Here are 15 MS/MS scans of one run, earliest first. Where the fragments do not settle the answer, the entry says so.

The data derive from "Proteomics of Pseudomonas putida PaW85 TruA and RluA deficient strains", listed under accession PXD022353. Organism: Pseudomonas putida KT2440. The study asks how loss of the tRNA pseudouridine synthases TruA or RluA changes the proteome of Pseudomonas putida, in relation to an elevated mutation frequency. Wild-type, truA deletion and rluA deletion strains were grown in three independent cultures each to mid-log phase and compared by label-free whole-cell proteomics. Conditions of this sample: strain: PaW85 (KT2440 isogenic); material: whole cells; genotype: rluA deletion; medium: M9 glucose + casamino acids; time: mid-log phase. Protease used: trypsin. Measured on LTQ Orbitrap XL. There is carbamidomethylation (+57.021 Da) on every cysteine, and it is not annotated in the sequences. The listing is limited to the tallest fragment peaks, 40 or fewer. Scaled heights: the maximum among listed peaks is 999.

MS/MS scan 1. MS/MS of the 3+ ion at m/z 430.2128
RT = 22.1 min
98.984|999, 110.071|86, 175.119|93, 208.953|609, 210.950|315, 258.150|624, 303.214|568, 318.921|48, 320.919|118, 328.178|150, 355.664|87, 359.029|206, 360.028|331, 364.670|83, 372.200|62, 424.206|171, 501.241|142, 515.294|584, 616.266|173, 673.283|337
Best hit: RTNEDGTPDKR
Confidence in the match: very high
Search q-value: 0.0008
Explained peaks:
98.984|999 ?, 110.071|86 ?, 175.119|93 y1, 208.953|609 ?, 210.950|315 ?, 258.150|624 y4++, 303.214|568 y2, 318.921|48 ?, 320.919|118 ?, 328.178|150 y6-H2O++, 355.664|87 ?, 359.029|206 ?, 360.028|331 ?, 364.670|83 ?, 372.200|62 b3, 424.206|171 precursor-H2O+++, 501.241|142 b4, 515.294|584 y4, 616.266|173 b5, 673.283|337 ?

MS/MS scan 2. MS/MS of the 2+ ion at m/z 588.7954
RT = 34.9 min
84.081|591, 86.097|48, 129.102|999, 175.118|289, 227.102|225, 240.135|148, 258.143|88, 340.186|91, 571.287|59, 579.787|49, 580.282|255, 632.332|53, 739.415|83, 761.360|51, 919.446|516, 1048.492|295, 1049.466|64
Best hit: KESAEQLSER
Confidence in the match: high
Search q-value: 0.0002
Explained peaks:
84.081|591 K-NH3 immonium, 86.097|48 L/I immonium, 129.102|999 ?, 175.118|289 y1, 227.102|225 ?, 240.135|148 b2-H2O, 258.143|88 b2, 340.186|91 ?, 571.287|59 ?, 579.787|49 precursor-H2O++, 580.282|255 precursor-NH3++, 632.332|53 y5, 739.415|83 ?, 761.360|51 ?, 919.446|516 y8, 1048.492|295 y9, 1049.466|64 ?

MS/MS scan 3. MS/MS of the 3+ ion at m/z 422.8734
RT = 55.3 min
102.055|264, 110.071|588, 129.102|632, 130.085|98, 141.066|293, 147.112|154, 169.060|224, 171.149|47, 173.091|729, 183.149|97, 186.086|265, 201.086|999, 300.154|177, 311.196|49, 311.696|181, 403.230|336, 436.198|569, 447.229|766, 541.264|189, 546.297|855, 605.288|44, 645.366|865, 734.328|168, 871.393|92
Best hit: ANPIHESDLRD
Confidence in the match: very high
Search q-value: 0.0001
Explained peaks:
102.055|264 E immonium, 110.071|588 H immonium, 129.102|632 ?, 130.085|98 ?, 141.066|293 ?, 147.112|154 ?, 169.060|224 b2-NH3, 171.149|47 ?, 173.091|729 ?, 183.149|97 ?, 186.086|265 b2, 201.086|999 ?, 300.154|177 ?, 311.196|49 ?, 311.696|181 ?, 403.230|336 y3, 436.198|569 y7++, 447.229|766 ?, 541.264|189 y9++, 546.297|855 ?, 605.288|44 y5, 645.366|865 ?, 734.328|168 y6, 871.393|92 y7

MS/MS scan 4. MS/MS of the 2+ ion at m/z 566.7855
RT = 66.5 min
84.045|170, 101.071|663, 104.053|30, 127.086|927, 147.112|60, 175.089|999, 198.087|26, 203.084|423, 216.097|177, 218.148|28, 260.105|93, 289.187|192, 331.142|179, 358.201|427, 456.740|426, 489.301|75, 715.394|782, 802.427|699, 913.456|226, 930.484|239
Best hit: AMQSPESIAAK
Confidence in the match: very high
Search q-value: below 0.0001
Explained peaks:
84.045|170 E-H2O immonium, 101.071|663 Q immonium, 104.053|30 M immonium, 127.086|927 ?, 147.112|60 y1, 175.089|999 a2, 198.087|26 int. QS-H2O, 203.084|423 b2, 216.097|177 int. QS, 218.148|28 y2, 260.105|93 int. MQ, 289.187|192 y3, 331.142|179 b3, 358.201|427 y7++, 456.740|426 y9-H2O++, 489.301|75 y5, 715.394|782 y7, 802.427|699 y8, 913.456|226 y9-NH3, 930.484|239 y9

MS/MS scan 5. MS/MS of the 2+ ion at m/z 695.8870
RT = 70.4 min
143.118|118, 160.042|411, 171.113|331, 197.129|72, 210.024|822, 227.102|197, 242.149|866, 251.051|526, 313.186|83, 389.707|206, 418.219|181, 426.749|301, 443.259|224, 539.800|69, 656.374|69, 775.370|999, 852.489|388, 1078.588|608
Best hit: AVAAPEPVAAAPQAK
Confidence in the match: high
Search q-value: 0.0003
Explained peaks:
143.118|118 a2, 160.042|411 ?, 171.113|331 b2, 197.129|72 int. PV, 210.024|822 ?, 227.102|197 int. PE, 242.149|866 b3, 251.051|526 ?, 313.186|83 b4, 389.707|206 ?, 418.219|181 ?, 426.749|301 y9++, 443.259|224 y4, 539.800|69 y11++, 656.374|69 y7, 775.370|999 ?, 852.489|388 y9, 1078.588|608 y11

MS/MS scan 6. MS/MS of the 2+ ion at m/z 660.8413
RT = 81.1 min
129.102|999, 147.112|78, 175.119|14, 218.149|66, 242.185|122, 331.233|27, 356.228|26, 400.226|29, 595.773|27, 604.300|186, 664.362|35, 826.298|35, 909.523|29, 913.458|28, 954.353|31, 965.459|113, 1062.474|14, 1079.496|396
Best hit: IKNGEDFGELAK
Confidence in the match: very high
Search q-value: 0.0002
Explained peaks:
129.102|999 y1-H2O, 147.112|78 y1, 175.119|14 ?, 218.149|66 y2, 242.185|122 b2, 331.233|27 y3, 356.228|26 b3, 400.226|29 ?, 595.773|27 ?, 604.300|186 y11++, 664.362|35 y6, 826.298|35 ?, 909.523|29 ?, 913.458|28 ?, 954.353|31 ?, 965.459|113 y9, 1062.474|14 y10-NH3, 1079.496|396 y10

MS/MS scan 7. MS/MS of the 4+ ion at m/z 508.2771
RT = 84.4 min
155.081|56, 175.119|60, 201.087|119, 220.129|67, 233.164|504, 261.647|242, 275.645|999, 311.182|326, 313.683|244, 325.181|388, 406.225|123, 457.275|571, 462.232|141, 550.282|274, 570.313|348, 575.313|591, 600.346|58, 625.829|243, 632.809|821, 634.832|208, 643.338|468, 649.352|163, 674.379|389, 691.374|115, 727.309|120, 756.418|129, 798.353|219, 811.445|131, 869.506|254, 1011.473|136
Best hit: RHQQVIETGGLHVIASER
Confidence in the match: very high
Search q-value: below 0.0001
Explained peaks:
155.081|56 ?, 175.119|60 y1, 201.087|119 ?, 220.129|67 ?, 233.164|504 ?, 261.647|242 ?, 275.645|999 b4++, 311.182|326 ?, 313.683|244 ?, 325.181|388 b5++, 406.225|123 y7++, 457.275|571 ?, 462.232|141 y4, 550.282|274 b4, 570.313|348 y11++, 575.313|591 y5, 600.346|58 ?, 625.829|243 y12-H2O++, 632.809|821 ?, 634.832|208 y12++, 643.338|468 ?, 649.352|163 b5, 674.379|389 y6, 691.374|115 y13++, 727.309|120 ?, 756.418|129 ?, 798.353|219 ?, 811.445|131 y7, 869.506|254 ?, 1011.473|136 ?

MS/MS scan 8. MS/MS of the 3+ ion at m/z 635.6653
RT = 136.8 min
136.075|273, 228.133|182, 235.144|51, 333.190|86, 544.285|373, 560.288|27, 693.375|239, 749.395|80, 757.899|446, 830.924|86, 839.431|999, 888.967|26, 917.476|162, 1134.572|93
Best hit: AGVYEELDRSKLPNWK
Confidence in the match: high
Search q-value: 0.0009
Explained peaks:
136.075|273 Y immonium, 228.133|182 b3, 235.144|51 ?, 333.190|86 y2, 544.285|373 y4, 560.288|27 ?, 693.375|239 y11++, 749.395|80 ?, 757.899|446 y12++, 830.924|86 y13-NH3++, 839.431|999 y13++, 888.967|26 y14++, 917.476|162 y15++, 1134.572|93 ?

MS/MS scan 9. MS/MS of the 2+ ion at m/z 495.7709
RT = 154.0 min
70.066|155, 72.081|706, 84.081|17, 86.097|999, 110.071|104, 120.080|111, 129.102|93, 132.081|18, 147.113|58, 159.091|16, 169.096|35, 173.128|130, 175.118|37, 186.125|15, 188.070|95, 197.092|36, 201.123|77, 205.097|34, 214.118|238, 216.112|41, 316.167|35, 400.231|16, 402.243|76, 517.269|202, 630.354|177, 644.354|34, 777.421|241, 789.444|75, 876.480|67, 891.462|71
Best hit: VNFLDNLR
Confidence in the match: very high
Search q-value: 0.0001
Explained peaks:
70.066|155 ?, 72.081|706 V immonium, 84.081|17 ?, 86.097|999 L/I immonium, 110.071|104 ?, 120.080|111 F immonium, 129.102|93 ?, 132.081|18 ?, 147.113|58 ?, 159.091|16 ?, 169.096|35 ?, 173.128|130 ?, 175.118|37 y1, 186.125|15 a2, 188.070|95 ?, 197.092|36 b2-NH3, 201.123|77 ?, 205.097|34 ?, 214.118|238 b2, 216.112|41 ?, 316.167|35 ?, 400.231|16 ?, 402.243|76 y3, 517.269|202 y4, 630.354|177 y5, 644.354|34 ?, 777.421|241 y6, 789.444|75 ?, 876.480|67 ?, 891.462|71 y7

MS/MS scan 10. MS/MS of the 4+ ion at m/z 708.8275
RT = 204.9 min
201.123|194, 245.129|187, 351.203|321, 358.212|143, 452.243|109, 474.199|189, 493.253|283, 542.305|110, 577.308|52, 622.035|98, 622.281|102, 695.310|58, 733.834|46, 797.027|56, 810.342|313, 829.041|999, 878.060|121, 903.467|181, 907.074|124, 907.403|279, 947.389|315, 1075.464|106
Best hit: LSFPYDRDQLMFLMQHDSDGFNR
Confidence in the match: high
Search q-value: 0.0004
Explained peaks:
201.123|194 b2, 245.129|187 int. FP, 351.203|321 ?, 358.212|143 ?, 452.243|109 ?, 474.199|189 y8++, 493.253|283 y4, 542.305|110 ?, 577.308|52 ?, 622.035|98 y20++++, 622.281|102 y20++++ iso1, 695.310|58 y6, 733.834|46 y12++, 797.027|56 ?, 810.342|313 y7, 829.041|999 y20+++, 878.060|121 y21+++, 903.467|181 ?, 907.074|124 y22+++, 907.403|279 y22+++ iso1, 947.389|315 y8, 1075.464|106 y9

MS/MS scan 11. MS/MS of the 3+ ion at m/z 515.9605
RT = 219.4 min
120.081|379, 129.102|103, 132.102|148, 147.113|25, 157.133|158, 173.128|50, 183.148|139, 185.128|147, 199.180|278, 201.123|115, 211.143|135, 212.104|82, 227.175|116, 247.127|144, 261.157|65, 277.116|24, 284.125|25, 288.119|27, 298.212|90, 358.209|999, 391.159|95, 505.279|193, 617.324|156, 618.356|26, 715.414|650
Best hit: ILFENLTPLFPNK
Confidence in the match: very high
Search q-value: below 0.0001
Explained peaks:
120.081|379 F immonium, 129.102|103 y1-H2O, 132.102|148 ?, 147.113|25 y1, 157.133|158 ?, 173.128|50 ?, 183.148|139 int. PL-CO, 185.128|147 ?, 199.180|278 a2, 201.123|115 ?, 211.143|135 int. PL, 212.104|82 int. PN, 227.175|116 b2, 247.127|144 ?, 261.157|65 y2, 277.116|24 ?, 284.125|25 ?, 288.119|27 ?, 298.212|90 ?, 358.209|999 y3, 391.159|95 int. FEN, 505.279|193 y4, 617.324|156 b5, 618.356|26 y5, 715.414|650 y6

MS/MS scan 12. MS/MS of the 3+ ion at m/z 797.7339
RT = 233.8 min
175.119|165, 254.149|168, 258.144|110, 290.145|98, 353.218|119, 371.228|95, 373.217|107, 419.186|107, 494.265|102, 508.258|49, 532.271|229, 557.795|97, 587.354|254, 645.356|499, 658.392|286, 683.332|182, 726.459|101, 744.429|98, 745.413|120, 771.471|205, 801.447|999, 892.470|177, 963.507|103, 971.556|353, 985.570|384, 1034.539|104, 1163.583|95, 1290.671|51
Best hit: GLTVVSNNCGVDGFGLGVLLEDR
Confidence in the match: high
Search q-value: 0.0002
Explained peaks:
175.119|165 y1, 254.149|168 b3-H2O, 258.144|110 ?, 290.145|98 y2, 353.218|119 b4-H2O, 371.228|95 b4, 373.217|107 ?, 419.186|107 y3, 494.265|102 ?, 508.258|49 ?, 532.271|229 y4, 557.795|97 ?, 587.354|254 ?, 645.356|499 y5, 658.392|286 ?, 683.332|182 ?, 726.459|101 ?, 744.429|98 y6, 745.413|120 ?, 771.471|205 ?, 801.447|999 y7, 892.470|177 ?, 963.507|103 ?, 971.556|353 y9, 985.570|384 ?, 1034.539|104 ?, 1163.583|95 ?, 1290.671|51 y12

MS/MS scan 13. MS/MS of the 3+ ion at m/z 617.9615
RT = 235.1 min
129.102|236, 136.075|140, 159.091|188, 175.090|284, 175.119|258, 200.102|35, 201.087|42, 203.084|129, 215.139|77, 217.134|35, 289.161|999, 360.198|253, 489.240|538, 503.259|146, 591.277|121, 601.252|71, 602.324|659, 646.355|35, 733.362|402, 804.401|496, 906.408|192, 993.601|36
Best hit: AMFGLAEEAQAMLEANR
Confidence in the match: very high
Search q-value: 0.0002
Explained peaks:
129.102|236 ?, 136.075|140 ?, 159.091|188 ?, 175.090|284 a2, 175.119|258 y1, 200.102|35 int. AQ, 201.087|42 int. AE, 203.084|129 b2, 215.139|77 ?, 217.134|35 ?, 289.161|999 y2, 360.198|253 y3, 489.240|538 y4, 503.259|146 ?, 591.277|121 ?, 601.252|71 ?, 602.324|659 y5, 646.355|35 ?, 733.362|402 y6, 804.401|496 y7, 906.408|192 ?, 993.601|36 ?

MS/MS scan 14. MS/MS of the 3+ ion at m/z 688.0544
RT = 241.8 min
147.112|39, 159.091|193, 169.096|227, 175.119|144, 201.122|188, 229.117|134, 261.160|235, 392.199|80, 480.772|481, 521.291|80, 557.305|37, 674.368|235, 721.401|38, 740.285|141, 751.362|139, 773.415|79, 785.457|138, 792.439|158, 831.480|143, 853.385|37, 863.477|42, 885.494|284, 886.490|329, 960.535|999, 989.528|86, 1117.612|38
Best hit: QSIFVPLFGIPAATVTATTK
Confidence in the match: moderate
Could also be: QSLFVPLFGIPAATVTATTK - very low
These differ only by I and L, which have the same mass.
Explained peaks, taking the likeliest candidate:
147.112|39 y1, 159.091|193 ?, 169.096|227 int. PA, 175.119|144 ?, 201.122|188 int. SI, 229.117|134 ?, 261.160|235 int. IF, 392.199|80 ?, 480.772|481 y10++, 521.291|80 y5, 557.305|37 b5-H2O, 674.368|235 ?, 721.401|38 y7, 740.285|141 ?, 751.362|139 ?, 773.415|79 ?, 785.457|138 b7, 792.439|158 y8, 831.480|143 ?, 853.385|37 ?, 863.477|42 y9, 885.494|284 ?, 886.490|329 ?, 960.535|999 y10, 989.528|86 b9, 1117.612|38 ?

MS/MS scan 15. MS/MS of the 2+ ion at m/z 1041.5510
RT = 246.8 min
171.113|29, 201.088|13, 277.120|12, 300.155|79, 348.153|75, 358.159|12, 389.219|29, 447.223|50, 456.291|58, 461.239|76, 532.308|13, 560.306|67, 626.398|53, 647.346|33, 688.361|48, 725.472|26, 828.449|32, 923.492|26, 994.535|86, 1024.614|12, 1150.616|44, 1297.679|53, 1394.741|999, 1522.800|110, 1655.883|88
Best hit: VAEFLQPFGVALYGVASSAR
Confidence in the match: very high
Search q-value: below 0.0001
Explained peaks:
171.113|29 b2, 201.088|13 int. AE, 277.120|12 int. EF, 300.155|79 b3, 348.153|75 int. AEF, 358.159|12 ?, 389.219|29 int. FLQ, 447.223|50 b4, 456.291|58 ?, 461.239|76 int. AEFL, 532.308|13 a5, 560.306|67 b5, 626.398|53 ?, 647.346|33 y7, 688.361|48 b6, 725.472|26 ?, 828.449|32 ?, 923.492|26 y9, 994.535|86 y10, 1024.614|12 ?, 1150.616|44 y12, 1297.679|53 y13, 1394.741|999 y14, 1522.800|110 y15, 1655.883|88 ?
Probably mixed in: LEDAPCTCLWLVGLPALR/2 at m/z 1042.54, with b3 358.159, y4 456.291, y6 626.398, y14 1655.883